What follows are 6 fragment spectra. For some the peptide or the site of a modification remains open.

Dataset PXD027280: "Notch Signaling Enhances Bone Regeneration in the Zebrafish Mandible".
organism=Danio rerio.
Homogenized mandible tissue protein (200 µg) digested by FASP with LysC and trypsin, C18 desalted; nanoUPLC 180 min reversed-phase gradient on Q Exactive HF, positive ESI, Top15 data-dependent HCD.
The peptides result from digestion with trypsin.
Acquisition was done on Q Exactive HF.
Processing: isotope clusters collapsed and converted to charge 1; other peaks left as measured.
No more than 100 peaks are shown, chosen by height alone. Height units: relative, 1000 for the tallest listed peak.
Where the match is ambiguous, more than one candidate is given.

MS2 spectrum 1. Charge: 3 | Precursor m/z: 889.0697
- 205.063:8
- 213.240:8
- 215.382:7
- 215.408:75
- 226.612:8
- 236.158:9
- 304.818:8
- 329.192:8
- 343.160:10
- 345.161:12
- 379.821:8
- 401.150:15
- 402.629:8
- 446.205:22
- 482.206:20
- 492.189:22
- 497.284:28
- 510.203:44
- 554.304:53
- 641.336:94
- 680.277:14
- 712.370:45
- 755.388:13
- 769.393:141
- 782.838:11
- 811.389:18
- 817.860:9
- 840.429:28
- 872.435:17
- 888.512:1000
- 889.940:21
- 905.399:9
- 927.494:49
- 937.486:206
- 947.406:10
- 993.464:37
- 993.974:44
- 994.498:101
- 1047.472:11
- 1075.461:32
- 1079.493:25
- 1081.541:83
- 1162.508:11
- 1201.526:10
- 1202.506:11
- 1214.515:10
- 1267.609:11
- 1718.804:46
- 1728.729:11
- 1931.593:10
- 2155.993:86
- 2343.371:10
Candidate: GFTGM[+15.9949]P[+15.9949]GPP[+15.9949]GPP[+15.9949]GPSGESGPAGASGPAGPR
Estimated probability: 70%
Peak annotations:
- y11, 937.486
- y9, 769.393
- y12, 994.498
- y7, 641.336
- y25, 2155.993
- y13, 1081.541
- y6, 554.304
- y20, 1718.804
- y8, 712.370
- b5, 510.203
- y23 2+, 993.464
- y10, 840.429
- y5, 497.284
- b5-H2O, 492.189
- b5-CH4SO, 446.205
- a5, 482.206
- y19 2+, 811.389
- b7, 680.277
- b4-H2O, 345.161
- b19, 1728.729
- y15, 1267.609
- b13, 1214.515
- b10, 947.406
- internal-GM[+15.9949], 205.063
- y3, 329.192

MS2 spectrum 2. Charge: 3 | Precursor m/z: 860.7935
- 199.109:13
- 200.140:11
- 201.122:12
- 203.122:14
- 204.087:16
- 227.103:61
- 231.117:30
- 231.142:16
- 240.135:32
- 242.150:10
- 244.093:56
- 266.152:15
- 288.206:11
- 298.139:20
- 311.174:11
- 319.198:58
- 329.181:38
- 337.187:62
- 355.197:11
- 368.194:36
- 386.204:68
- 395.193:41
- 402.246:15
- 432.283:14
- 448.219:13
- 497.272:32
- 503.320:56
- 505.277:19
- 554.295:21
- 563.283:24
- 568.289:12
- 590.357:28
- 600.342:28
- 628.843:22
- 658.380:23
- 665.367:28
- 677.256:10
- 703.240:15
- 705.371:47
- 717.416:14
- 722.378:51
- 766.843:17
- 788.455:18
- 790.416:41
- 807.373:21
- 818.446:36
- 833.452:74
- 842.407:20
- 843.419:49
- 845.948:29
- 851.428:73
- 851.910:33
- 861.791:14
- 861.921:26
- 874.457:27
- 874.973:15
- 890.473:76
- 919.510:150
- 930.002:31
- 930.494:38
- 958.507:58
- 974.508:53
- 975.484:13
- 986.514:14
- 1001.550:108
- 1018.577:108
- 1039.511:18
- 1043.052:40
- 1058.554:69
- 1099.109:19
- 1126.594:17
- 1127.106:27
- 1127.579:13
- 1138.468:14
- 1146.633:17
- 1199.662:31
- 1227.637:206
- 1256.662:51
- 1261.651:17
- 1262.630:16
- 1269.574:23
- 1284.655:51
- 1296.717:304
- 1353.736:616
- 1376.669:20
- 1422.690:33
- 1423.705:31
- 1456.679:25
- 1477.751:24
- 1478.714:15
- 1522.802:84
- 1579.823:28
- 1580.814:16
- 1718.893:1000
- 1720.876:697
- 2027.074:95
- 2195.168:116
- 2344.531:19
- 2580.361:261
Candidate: KAEPAPAPAPAPEPPK[+57.0215]ADAVDLSGVK
Estimated probability: 25%
Could also be: K[+57.0215]AEPAPAPAPAPEPPKADAVDLSGVK [5%]
Peak annotations, taking the likeliest candidate:
- y13, 1353.736
- p, 2580.361
- b13, 1227.637
- b11, 1001.550
- b9, 833.452
- internal-PAPA, 337.187
- y19 2+, 958.507
- y5, 503.320
- y10, 974.508
- y12, 1256.662
- internal-EPAP, 395.193
- y15 2+, 790.416
- b3, 329.181
- b5, 497.272
- b5-H2O 2+, 240.135
- y6-H2O, 600.342
- b7, 665.367
- y15, 1579.823
- y17 2+, 874.457
- internal-PAPAPE, 563.283
- y12 2+, 628.843
- internal-AEP, 298.139
- internal-PAPAPA, 505.277
- b21 2+, 1039.511
- y8, 788.455
- y23 2+, 1126.594
- y15 isotope, 1580.814
- internal-PAP, 266.152
- y7, 717.416
- b2, 200.140
- b3-H2O, 311.174

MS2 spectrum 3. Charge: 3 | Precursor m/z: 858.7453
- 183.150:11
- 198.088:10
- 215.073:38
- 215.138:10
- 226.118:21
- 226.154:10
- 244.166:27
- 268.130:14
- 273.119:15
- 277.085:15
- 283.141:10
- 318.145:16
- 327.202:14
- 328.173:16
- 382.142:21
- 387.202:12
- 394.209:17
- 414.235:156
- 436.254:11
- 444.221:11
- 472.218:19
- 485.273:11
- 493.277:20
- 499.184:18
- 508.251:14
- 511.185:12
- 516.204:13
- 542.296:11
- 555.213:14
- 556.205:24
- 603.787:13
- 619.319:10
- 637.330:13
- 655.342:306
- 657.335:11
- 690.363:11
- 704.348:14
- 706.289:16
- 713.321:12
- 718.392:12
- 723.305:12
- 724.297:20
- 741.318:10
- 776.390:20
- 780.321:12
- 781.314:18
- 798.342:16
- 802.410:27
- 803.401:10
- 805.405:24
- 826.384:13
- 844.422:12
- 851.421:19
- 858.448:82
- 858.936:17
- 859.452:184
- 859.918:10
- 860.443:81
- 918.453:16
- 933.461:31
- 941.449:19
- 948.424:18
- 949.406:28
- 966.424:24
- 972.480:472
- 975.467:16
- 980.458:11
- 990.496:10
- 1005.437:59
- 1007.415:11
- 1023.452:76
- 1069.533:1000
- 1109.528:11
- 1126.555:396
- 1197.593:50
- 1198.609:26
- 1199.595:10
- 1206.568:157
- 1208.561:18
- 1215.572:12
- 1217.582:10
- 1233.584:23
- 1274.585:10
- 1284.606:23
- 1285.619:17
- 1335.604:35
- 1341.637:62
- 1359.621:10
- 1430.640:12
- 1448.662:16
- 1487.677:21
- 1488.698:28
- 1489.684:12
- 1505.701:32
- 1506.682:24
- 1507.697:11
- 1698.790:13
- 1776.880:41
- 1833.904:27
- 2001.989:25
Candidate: GADGNTGPAGPAGPLGSAGPP[+15.9949]GFP[+15.9949]GAP[+15.9949]GPK
Estimated probability: 75%
Peak annotations:
- y11, 1069.533
- y10, 972.480
- y12, 1126.555
- y7, 655.342
- y4, 414.235
- b13, 1023.452
- y15, 1341.637
- b13-H2O, 1005.437
- y13, 1197.593
- y20, 1776.880
- b19, 1505.701
- b12-NH3, 949.406
- y2, 244.166
- y21, 1833.904
- y8, 802.410
- y23, 2001.989
- b12, 966.424
- b7-NH3, 556.205
- b15, 1233.584
- b19-H2O, 1487.677
- internal-GPA, 226.118
- b9-NH3, 724.297
- y17 2+, 776.390
- internal-PAGPLG, 493.277
- b12-H2O, 948.424
- b6-NH3, 499.184
- b10-NH3, 781.314
- internal-PAGPA, 394.209
- b10, 798.342
- b18, 1448.662
- y7 2+, 328.173
- internal-P[+15.9949]GF, 318.145
- internal-GNT, 273.119
- b7-H2O, 555.213
- internal-GPP[+15.9949], 268.130
- b21-NH3, 1698.790
- b6, 516.204
- b9-H2O, 723.305
- b15-H2O, 1215.572
- b10-H2O, 780.321
- a9, 713.321
- y6, 542.296
- internal-PAGPL, 436.254
- y5, 485.273
- y12-NH3, 1109.528
- b17-H2O, 1359.621
- b9, 741.318
- y2-H2O, 226.154
- internal-GPAG, 283.141

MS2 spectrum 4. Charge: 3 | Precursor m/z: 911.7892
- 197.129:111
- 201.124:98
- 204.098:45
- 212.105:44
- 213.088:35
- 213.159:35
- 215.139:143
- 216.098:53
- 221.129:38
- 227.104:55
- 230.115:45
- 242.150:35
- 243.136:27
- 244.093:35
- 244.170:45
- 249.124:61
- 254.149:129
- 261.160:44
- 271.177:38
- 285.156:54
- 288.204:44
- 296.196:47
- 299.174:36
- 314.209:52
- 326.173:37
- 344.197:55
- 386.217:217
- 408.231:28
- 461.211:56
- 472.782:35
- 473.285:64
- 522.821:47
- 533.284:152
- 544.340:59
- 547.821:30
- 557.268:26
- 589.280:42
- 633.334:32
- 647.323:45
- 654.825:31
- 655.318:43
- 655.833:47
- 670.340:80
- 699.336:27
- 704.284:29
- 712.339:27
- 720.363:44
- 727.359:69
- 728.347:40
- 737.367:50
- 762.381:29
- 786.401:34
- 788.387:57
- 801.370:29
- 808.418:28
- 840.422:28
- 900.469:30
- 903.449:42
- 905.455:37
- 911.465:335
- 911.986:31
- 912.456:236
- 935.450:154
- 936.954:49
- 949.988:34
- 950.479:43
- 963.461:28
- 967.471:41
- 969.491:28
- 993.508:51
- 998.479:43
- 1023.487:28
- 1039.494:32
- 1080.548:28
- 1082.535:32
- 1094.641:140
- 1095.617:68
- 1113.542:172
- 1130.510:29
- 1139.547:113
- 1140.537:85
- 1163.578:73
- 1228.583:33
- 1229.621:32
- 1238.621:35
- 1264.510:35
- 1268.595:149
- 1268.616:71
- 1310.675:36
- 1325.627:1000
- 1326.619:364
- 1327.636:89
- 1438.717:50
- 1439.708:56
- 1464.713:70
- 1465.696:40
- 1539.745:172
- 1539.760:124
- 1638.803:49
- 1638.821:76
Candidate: ITFTNEEFLVTLPDGSEIH[+57.0215]FPNR
Estimated probability: 60%
Could also be: ITFTNEEFLVTLPDGSE[+57.0215]IHFPNR [15%]
Peak annotations, taking the likeliest candidate:
- y11, 1325.627
- y11 isotope, 1326.619
- y3, 386.217
- y9, 1113.542
- y4, 533.284
- b2, 215.139
- y13, 1539.760
- b2-H2O, 197.129
- y14, 1638.821
- y5, 727.359
- y12 isotope, 1439.708
- b3-H2O, 344.197
- internal-LVT, 314.209
- y12, 1438.717
- internal-LVT-H2O, 296.196
- internal-LPD, 326.173
- y16 2+, 949.988
- y10, 1228.583
- y8-NH3, 1039.494
- y7, 969.491
- y9 2+, 557.268

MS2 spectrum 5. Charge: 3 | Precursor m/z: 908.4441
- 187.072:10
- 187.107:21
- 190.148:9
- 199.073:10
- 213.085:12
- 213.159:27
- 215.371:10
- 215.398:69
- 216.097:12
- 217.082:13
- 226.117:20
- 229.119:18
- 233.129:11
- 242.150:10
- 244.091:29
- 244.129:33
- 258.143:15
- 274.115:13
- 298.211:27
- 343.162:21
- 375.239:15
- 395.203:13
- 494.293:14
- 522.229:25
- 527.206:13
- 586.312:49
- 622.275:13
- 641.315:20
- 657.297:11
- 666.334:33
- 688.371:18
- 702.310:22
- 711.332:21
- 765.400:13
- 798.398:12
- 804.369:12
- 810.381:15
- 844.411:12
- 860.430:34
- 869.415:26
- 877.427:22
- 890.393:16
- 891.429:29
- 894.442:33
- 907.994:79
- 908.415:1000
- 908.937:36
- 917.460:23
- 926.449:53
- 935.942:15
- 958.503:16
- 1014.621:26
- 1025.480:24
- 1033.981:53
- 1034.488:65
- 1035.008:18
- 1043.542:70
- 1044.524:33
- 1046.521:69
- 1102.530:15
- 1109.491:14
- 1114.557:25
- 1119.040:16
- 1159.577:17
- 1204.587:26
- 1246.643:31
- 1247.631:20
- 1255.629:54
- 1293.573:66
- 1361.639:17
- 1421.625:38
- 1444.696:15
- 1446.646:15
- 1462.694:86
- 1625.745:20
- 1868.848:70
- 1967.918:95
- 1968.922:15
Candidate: VSEGNGLVVDQYTDSLETQH[+57.0215]AYIK
Estimated probability: 40%
Peak annotations:
- y16, 1967.918
- y12, 1462.694
- y15, 1868.848
- y8, 1046.521
- y17 2+ isotope, 1034.488
- y17 2+, 1033.981
- y10, 1246.643
- y21 2+, 1204.587
- y17-NH3 2+, 1025.480
- y7, 917.460
- y14 2+, 877.427
- b2, 187.107
- y13, 1625.745
- y5, 688.371
- y11, 1361.639
- y19 2+, 1119.040
- y16 isotope, 1968.922
- y12-H2O, 1444.696
- y4, 494.293
- b6-NH3, 527.206
- y13-H2O 2+, 804.369

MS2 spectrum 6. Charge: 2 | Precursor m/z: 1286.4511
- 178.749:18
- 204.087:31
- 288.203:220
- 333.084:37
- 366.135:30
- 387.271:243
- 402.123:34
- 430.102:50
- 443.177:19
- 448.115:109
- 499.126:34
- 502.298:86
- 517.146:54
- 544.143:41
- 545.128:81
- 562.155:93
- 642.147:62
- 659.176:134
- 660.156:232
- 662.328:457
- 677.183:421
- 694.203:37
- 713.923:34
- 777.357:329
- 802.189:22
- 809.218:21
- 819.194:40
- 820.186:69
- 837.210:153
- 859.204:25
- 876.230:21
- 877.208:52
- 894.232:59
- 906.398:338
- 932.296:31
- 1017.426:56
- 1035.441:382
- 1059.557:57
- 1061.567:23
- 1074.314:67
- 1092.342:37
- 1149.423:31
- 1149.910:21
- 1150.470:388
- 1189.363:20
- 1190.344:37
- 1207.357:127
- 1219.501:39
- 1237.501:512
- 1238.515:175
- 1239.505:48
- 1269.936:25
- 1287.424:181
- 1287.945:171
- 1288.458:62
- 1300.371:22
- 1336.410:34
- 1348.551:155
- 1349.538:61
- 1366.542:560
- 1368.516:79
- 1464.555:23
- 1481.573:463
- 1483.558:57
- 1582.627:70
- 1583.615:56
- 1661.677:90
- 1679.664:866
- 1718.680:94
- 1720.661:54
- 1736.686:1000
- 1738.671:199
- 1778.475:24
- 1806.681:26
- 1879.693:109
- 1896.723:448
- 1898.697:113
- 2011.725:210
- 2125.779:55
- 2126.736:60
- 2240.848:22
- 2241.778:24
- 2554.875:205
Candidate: C[+57.0215]NGDNDC[+57.0215]GPTDESDEEDC[+57.0215]DVIR
Estimated probability: 85%
PTMs: carbamidomethylation on C1, carbamidomethylation on C7 and carbamidomethylation on C18 | Formula: C95H146N30O48S3 | Error: -7.4 ppm | Matched intensity: 64% | Cleavages seen: 17 of 21 | Protein's organism: Danio rerio
Peak annotations:
- y15, 1736.686
- y14, 1679.664
- y11, 1366.542
- y10, 1237.501
- y12, 1481.573
- y5, 662.328
- y16, 1896.723
- y9, 1150.470
- y8, 1035.441
- y7, 906.398
- y6, 777.357
- y3, 387.271
- y2, 288.203
- y10 isotope, 1238.515
- b6-NH3, 659.176
- y16-NH3, 1879.693
- y15-H2O, 1718.680
- y4, 502.298
- y13, 1582.627
- y8-H2O, 1017.426
- y18, 2125.779
- b4-NH3, 430.102
- b5-NH3, 544.143
- internal-DC[+57.0215]G, 333.084
- internal-GDND, 402.123
- y20 2+, 1149.423
- y12-NH3, 1464.555
- b8-NH3, 876.230
- b11-NH3, 1189.363
- internal-PTDE, 443.177